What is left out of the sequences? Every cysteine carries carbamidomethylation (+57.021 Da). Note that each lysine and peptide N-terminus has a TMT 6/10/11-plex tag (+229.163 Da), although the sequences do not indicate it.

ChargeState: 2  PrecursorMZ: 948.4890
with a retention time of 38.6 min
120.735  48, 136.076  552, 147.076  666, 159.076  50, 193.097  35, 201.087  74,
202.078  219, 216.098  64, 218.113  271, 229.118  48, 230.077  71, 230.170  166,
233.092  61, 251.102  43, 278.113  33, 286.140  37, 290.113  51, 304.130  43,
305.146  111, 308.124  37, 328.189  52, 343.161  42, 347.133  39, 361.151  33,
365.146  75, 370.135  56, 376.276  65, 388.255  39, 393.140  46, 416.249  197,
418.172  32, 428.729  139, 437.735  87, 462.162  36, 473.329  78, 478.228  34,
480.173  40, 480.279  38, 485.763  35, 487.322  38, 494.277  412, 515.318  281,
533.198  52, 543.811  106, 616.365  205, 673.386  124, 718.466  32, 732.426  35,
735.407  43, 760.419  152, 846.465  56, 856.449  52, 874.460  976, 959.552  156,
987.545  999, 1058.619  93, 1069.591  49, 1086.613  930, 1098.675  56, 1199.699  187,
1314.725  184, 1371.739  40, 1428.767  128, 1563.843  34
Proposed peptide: WVTGSNLVIDGGYSAQ
Assignment confidence: 0.99
Competing matches: none close
Modifications: only the fixed ones; Bonds covered: 15 of 15; Source protein: SDR family oxidoreductase (EU348_17385, A0A411DR46); Stretches of unproven order: none
Fragment matches:
120.735  48 "none", 136.076  552 "imm(Y)", 147.076  666 "y(1)", 159.076  50 "int(TG)", 193.097  35 "none", 201.087  74 "y(2)-17",
202.078  219 "none", 216.098  64 "none", 218.113  271 "y(2)", 229.118  48 "int(ID)", 230.077  71 "int(DGG)", 230.170  166 "intact tag",
233.092  61 "int(YS-18)", 251.102  43 "int(YS)", 278.113  33 "int(GGY)", 286.140  37 "int(IDG)", 290.113  51 "int(GYS-18)", 304.130  43 "none",
305.146  111 "y(3)", 308.124  37 "int(GYS)", 328.189  52 "int(VID)", 343.161  42 "int(IDGG)", 347.133  39 "none", 361.151  33 "none",
365.146  75 "int(GGYS)", 370.135  56 "none", 376.276  65 "none", 388.255  39 "a(1)", 393.140  46 "int(DGGY)", 416.249  197 "b(1)",
418.172  32 "none", 428.729  139 "none", 437.735  87 "none", 462.162  36 "none", 473.329  78 "none", 478.228  34 "none",
480.173  40 "none", 480.279  38 "none", 485.763  35 "none", 487.322  38 "a(2)", 494.277  412 "none", 515.318  281 "b(2)",
533.198  52 "none", 543.811  106 "none", 616.365  205 "b(3)", 673.386  124 "b(4)", 718.466  32 "none", 732.426  35 "a(5)",
735.407  43 "none", 760.419  152 "b(5)", 846.465  56 "a(6)", 856.449  52 "b(6)-18", 874.460  976 "b(6)", 959.552  156 "a(7)",
987.545  999 "b(7)", 1058.619  93 "a(8)", 1069.591  49 "b(8)-17", 1086.613  930 "b(8)", 1098.675  56 "none", 1199.699  187 "b(9)",
1314.725  184 "b(10)", 1371.739  40 "b(11)", 1428.767  128 "b(12)", 1563.843  34 "none"

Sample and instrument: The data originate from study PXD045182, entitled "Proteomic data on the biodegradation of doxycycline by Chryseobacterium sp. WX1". Source organism: Chryseobacterium sp. P567. The proteins had been digested by trypsin. MS2 spectra: HCD, acquired on Orbitrap Exploris 480.